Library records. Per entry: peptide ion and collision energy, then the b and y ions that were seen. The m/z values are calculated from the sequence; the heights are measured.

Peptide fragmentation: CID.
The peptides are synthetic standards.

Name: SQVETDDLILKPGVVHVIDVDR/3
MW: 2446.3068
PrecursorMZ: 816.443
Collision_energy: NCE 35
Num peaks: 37
315.166 40 b3
389.214 90 y3
427.230 60 y7^2
444.209 20 b4
476.764 10 y8^2
504.241 30 y4
545.257 10 b5
554.809 20 y10^2
603.336 380 y11^2
617.325 110 y5
660.284 20 b6
667.383 270 y12^2
716.394 110 y6
723.925 220 y13^2
775.310 30 b7
780.467 170 y14^2
797.938 20 b15^2
837.009 80 y15^2
853.453 100 y7
866.467 70 b16^2
888.395 50 b8
894.523 200 y16^2
916.002 110 b17^2
952.521 250 y8
972.544 10 b18^2
1001.479 80 b9
1002.560 480 y18^2
1030.057 140 b19^2
1067.081 679 y19^2
1108.611 30 y10
1114.563 70 b10
1116.615 999 y20^2
1137.105 120 b21^2
1205.664 180 y11
1242.658 10 b11
1333.759 10 y12
1594.869 20 b15

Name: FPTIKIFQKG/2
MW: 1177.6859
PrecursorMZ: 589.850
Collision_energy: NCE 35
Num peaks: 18
204.134 111 y2
245.128 148 b2
346.176 111 b3
360.724 74 y6^2
417.266 74 y7^2
459.260 814 b4
467.790 555 y8^2
479.261 666 y4
488.287 74 b8^2
516.316 999 y9^2
552.334 703 b9^2
700.439 185 b6
720.440 481 y6
833.524 259 y7
847.508 185 b7
934.572 518 y8
975.566 555 b8
1031.625 37 y9

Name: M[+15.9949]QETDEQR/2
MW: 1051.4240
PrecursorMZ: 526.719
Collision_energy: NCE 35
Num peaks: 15
175.119 91 y1
276.101 303 b2
303.178 363 y2
389.172 61 y6^2
405.144 394 b3
432.220 333 y3
453.202 30 y7^2
506.192 242 b4
547.247 212 y4
621.218 151 b5
648.295 757 y5
750.261 121 b6
777.337 999 y6
878.320 121 b7
905.396 91 y7

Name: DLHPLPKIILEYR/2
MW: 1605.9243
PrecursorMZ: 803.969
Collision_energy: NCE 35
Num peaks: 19
338.182 120 y2
366.177 240 b3
463.230 20 b4
516.316 40 y8^2
576.314 80 b5
580.309 20 y4
621.384 170 y10^2
673.367 10 b6
689.914 280 y11^2
693.393 30 y5
716.914 20 b12^2
746.456 310 y12^2
934.572 10 y7
1027.630 20 b9
1031.625 320 y8
1144.709 70 y9
1241.762 999 y10
1269.757 130 b11
1432.820 10 b12

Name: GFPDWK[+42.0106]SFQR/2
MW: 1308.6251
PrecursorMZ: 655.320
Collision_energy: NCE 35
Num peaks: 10
450.246 10 y3
537.278 60 y4
553.275 999 y8^2
603.256 20 b5
707.383 40 y5
773.362 40 b6
893.463 20 y6
1008.490 20 y7
1105.542 40 y8
1135.521 10 b9

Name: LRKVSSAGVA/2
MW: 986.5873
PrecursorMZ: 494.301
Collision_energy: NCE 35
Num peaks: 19
189.123 30 y2
246.145 80 y3
270.192 70 b2
292.698 10 b5^2
317.182 210 y4
336.214 320 b6^2
359.708 10 y8^2
371.732 130 b7^2
398.287 120 b3
400.243 200 b8^2
404.214 20 y5
449.777 999 b9^2
497.356 90 b4
584.388 110 b5
671.420 320 b6
718.409 30 y8
742.457 160 b7
799.478 200 b8
898.547 10 b9

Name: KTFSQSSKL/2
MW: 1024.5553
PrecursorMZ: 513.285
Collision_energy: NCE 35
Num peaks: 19
230.150 97 b2
260.197 122 y2
281.663 49 y5^2
340.174 24 b6^2
347.229 73 y3
377.218 97 b3
398.714 73 y7^2
434.261 219 y4
447.738 219 b8^2
449.237 97 y8^2
464.250 97 b4
562.320 73 y5
592.309 122 b5
649.352 219 y6
679.341 146 b6
766.373 609 b7
796.420 512 y7
894.468 171 b8
897.468 999 y8

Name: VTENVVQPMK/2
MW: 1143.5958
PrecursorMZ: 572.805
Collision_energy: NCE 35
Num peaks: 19
201.123 80 b2
278.153 20 y2
330.166 20 b3
375.206 999 y3
408.226 20 y7^2
444.209 120 b4
472.747 120 y8^2
503.265 989 y4
523.271 170 y9^2
543.277 430 b5
602.333 839 y5
642.346 290 b6
701.401 150 y6
770.404 519 b7
815.444 200 y7
867.457 20 b8
944.487 390 y8
998.498 250 b9
1045.535 40 y9

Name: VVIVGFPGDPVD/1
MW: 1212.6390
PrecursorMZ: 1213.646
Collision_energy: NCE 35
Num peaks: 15
411.297 10 b4
468.318 20 b5
502.214 70 y5
599.267 999 y6
615.386 340 b6
712.439 40 b7
746.336 140 y7
769.461 40 b8
803.357 310 y8
884.488 619 b9
902.425 150 y9
981.540 30 b10
1015.509 140 y10
1080.609 290 b11
1114.578 30 y11

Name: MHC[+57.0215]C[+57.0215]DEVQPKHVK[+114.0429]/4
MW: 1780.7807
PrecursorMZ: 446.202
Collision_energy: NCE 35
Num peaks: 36
166.433 10 y3^3
180.616 20 y2^2
241.482 30 y5^3
249.145 20 y3^2
261.156 110 y1
269.107 360 b2
284.168 20 y6^3
295.088 70 b4^2
317.191 230 y7^3
352.601 270 b5^2
360.224 190 y2
361.719 460 y5^2
398.547 50 y9^3
417.122 719 b6^2
425.748 60 y6^2
429.137 90 b3
466.657 140 b7^2
475.283 609 y7^2
497.283 30 y3
505.234 949 y11^3
507.885 90 b12^3
530.686 170 b8^2
539.804 170 y8^2
550.921 999 y12^3
579.212 70 b9^2
589.168 70 b4
597.317 240 y9^2
625.378 10 y4
677.333 20 y10^2
704.195 170 b5
711.789 40 b11^2
722.431 110 y5
761.323 40 b12^2
833.237 170 b6
932.306 30 b7
1060.365 10 b8

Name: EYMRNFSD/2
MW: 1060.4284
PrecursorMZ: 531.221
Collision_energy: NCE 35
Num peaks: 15
221.077 999 y2
293.113 105 b2
368.145 158 y3
385.169 131 y6^2
421.187 53 b6^2
424.154 79 b3
464.703 789 b7^2
466.700 315 y7^2
482.188 184 y4
580.255 79 b4
638.289 315 y5
694.298 26 b5
769.330 263 y6
841.366 263 b6
928.398 79 b7